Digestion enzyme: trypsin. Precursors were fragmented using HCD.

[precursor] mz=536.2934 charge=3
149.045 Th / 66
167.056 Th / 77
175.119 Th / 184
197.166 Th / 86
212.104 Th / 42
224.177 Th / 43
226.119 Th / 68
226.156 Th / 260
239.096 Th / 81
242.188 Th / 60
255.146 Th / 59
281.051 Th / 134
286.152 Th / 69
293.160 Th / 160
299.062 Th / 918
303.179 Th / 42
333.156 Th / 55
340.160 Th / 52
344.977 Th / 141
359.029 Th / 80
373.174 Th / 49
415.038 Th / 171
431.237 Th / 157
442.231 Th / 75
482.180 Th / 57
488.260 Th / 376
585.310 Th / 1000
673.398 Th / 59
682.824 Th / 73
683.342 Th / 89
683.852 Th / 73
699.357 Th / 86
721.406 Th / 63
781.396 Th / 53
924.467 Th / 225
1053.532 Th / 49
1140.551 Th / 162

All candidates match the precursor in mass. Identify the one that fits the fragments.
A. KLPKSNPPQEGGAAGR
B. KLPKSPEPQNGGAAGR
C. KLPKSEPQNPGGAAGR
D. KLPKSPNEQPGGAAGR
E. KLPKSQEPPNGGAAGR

Answer: C

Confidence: firm
Peak identities: y1 +R 175.119, y3 +AG 303.179, y5 +GA 431.237, y6 +G 488.260, y7 +P 585.310, y7^2 293.160, y8 +N 699.357, y10 +PQ 924.467, y12 +SE 1140.551, y14^2 +PK 683.342, b2 +KL 242.188, y3-NH3 286.152, b2-H2O 224.177, internal NP 212.104, internal PQ 226.119, internal PK 226.156, internal PQN 340.160, internal PKSE 442.231